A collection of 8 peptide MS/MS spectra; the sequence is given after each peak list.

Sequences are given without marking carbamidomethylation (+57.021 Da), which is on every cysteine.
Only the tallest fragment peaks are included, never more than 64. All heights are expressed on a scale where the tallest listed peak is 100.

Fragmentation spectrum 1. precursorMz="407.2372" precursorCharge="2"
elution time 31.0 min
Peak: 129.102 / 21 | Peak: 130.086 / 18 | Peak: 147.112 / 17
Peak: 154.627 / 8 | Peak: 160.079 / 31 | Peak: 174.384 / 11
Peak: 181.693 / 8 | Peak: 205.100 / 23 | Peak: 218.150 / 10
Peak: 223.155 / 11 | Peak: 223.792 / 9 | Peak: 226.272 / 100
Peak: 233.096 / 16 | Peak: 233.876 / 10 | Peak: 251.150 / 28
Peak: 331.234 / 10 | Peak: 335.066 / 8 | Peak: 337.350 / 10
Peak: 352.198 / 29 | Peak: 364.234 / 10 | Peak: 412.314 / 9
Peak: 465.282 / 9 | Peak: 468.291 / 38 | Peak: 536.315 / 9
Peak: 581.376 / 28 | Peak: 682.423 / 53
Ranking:
1. MTIHIAK	99%
Precursor mass error: +2.5 ppm
Assigned peaks: y6 at 682.42, y4 at 468.29, int(TIH) at 352.20, y5 at 581.38, a2 at 205.10, y1-H2O at 129.10, y1-NH3 at 130.09, y1 at 147.11, b2 at 233.10, int(IHI) at 364.23, y3 at 331.23, y2 at 218.15, int(TIHI) at 465.28

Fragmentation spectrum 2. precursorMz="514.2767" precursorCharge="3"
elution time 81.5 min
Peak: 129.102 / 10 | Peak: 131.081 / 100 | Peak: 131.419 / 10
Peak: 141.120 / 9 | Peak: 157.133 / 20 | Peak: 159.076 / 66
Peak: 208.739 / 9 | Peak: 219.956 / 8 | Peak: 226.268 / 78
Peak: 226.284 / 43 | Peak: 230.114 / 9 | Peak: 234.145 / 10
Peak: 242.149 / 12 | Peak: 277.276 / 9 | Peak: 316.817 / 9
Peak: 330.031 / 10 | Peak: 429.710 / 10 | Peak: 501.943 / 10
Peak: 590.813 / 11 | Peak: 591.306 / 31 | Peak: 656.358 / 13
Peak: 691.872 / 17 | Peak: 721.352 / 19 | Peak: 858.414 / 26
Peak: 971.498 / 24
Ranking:
1. SAALQVLHDVICSK	90%
Precursor mass error: +0.2 ppm
Protein: Eukaryotic translation initiation factor 3 subunit A (CHLRE_13g564250v5, A0A2K3CZ51)
Assigned peaks: a2 at 131.08, b2 at 159.08, y10-NH3 2+ at 591.31, y7 at 858.41, y8 at 971.50, y6 at 721.35, y12 2+ at 691.87, y11 2+ at 656.36, int(LQ) at 242.15, y10-H2O 2+ at 590.81, y1-H2O at 129.10, y7 2+ at 429.71, y2 at 234.15, b3 at 230.11

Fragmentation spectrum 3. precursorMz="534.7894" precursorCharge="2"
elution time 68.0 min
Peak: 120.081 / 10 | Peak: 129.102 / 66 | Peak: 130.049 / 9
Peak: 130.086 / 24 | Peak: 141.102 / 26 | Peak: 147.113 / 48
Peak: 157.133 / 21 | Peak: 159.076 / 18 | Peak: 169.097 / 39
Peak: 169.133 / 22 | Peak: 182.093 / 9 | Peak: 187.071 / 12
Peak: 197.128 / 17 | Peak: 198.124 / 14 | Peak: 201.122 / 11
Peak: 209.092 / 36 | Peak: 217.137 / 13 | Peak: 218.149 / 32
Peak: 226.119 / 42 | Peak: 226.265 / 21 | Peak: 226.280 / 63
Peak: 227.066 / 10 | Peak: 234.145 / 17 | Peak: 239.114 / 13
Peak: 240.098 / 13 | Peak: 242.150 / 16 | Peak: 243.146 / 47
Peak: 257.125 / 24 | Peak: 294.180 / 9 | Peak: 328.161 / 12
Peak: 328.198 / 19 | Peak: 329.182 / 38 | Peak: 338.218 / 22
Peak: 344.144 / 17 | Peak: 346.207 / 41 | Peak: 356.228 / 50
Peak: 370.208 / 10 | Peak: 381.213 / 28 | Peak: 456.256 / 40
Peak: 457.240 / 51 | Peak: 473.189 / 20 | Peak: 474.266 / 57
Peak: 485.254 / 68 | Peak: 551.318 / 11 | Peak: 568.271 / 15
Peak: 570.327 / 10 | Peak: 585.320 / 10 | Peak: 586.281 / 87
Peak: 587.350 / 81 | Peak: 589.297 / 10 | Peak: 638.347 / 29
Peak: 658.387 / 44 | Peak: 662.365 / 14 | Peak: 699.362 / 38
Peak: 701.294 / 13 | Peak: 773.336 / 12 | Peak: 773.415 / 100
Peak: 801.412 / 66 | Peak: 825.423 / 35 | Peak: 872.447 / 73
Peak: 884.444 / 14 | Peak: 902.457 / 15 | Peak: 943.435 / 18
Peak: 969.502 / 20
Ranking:
1. VPAYSGIFSK	99%
Precursor mass error: -0.8 ppm
Protein: V-type proton ATPase subunit (CHLRE_03g176250v5, A8IDY0)
Assigned peaks: y8 at 872.45, y9 2+ at 485.25, y1-H2O at 129.10, y7 at 801.41, y1 at 147.11, y6 at 638.35, y3 at 381.21, y1-NH3 at 130.09, a2 at 169.13, y9 at 969.50, y2 at 234.15, b2 at 197.13, y5 at 551.32, int(PAYSGI) at 589.30, imm(F) at 120.08

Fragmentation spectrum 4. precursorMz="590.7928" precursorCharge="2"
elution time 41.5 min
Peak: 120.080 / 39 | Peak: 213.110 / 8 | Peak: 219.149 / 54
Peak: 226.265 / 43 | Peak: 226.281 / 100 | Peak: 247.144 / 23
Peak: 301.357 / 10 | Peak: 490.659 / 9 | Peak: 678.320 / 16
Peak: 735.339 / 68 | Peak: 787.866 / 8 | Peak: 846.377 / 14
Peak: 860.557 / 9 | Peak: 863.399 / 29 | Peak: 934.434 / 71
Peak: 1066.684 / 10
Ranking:
1. FVAQGPYENR	90%
Precursor mass error: +3.2 ppm
Protein: Vacuolar proton pump subunit B (CHLRE_02g076350v5, A8IA45)
Assigned peaks: y8 at 934.43, y6 at 735.34, a2 at 219.15, imm(F) at 120.08, y7 at 863.40, b2 at 247.14, y5 at 678.32, y7-NH3 at 846.38

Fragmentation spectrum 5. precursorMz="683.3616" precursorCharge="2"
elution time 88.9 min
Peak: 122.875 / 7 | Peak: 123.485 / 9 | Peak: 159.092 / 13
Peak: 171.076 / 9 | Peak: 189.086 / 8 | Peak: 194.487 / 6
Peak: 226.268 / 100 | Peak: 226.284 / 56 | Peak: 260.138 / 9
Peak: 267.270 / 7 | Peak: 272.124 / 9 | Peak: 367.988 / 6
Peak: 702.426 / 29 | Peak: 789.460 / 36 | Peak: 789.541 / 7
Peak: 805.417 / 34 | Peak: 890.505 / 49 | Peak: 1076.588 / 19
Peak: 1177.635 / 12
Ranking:
1. TSTWTSPFVALR	90%
Precursor mass error: -0.1 ppm
Assigned peaks: y8 at 890.51, y7 at 789.46, y6 at 702.43, y9 at 1076.59, imm(W) at 159.09, y10 at 1177.64, b3-H2O at 272.12, b2-H2O at 171.08, b2 at 189.09

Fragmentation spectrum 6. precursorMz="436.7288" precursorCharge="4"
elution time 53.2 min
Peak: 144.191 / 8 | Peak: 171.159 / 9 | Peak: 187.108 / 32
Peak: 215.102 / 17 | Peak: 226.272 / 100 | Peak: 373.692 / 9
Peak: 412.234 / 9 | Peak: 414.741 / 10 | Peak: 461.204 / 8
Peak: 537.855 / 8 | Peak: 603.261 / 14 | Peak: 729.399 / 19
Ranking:
1. SKEEEVVDVAFVHQK	90%
Precursor mass error: +1.2 ppm
Protein: Uncharacterized protein (CHLRE_16g657550v5, A0A2K3CTA4)
Assigned peaks: y6 at 729.40, b5 at 603.26, y7 2+ at 414.74, y3 at 412.23

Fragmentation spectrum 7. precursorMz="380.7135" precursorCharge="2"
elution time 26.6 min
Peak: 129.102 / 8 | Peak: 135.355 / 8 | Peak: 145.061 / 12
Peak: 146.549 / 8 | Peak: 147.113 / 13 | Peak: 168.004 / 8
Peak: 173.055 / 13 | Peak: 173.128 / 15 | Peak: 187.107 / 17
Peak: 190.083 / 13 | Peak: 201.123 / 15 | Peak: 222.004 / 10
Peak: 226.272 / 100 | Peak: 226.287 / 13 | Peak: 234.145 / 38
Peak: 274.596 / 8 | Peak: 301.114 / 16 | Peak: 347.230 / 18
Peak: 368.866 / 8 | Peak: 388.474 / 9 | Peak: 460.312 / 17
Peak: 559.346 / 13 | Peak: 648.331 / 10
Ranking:
1. DGQIISK	99%
Precursor mass error: -0.3 ppm
Assigned peaks: y2 at 234.15, y3 at 347.23, y4 at 460.31, b3 at 301.11, b2 at 173.06, y1 at 147.11, a2 at 145.06, y1-H2O at 129.10

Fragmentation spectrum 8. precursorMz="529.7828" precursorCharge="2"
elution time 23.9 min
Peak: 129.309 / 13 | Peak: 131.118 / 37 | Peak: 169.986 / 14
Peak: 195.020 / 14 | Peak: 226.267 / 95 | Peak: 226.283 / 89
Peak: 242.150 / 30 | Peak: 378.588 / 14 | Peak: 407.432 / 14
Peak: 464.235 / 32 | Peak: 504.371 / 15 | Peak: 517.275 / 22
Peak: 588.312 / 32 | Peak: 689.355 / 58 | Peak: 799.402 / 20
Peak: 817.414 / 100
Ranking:
1. LQQTAAAAER	90%
Precursor mass error: -0.5 ppm
Protein: ARMET C-terminal domain-containing protein (CHLRE_13g570400v5, A0A2K3CZL8)
Assigned peaks: y8 at 817.41, y7 at 689.36, y9-H2O 2+ at 464.24, y6 at 588.31, b2 at 242.15, y5 at 517.28, y8-H2O at 799.40

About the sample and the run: The study's record names Synechocystis sp. PCC 6803 and Chlamydomonas reinhardtii. Sample conditions: extract: co-immunoprecipitation eluate, in-gel trypsin digest. The digest was prepared with trypsin. How were the ions fragmented? By HCD.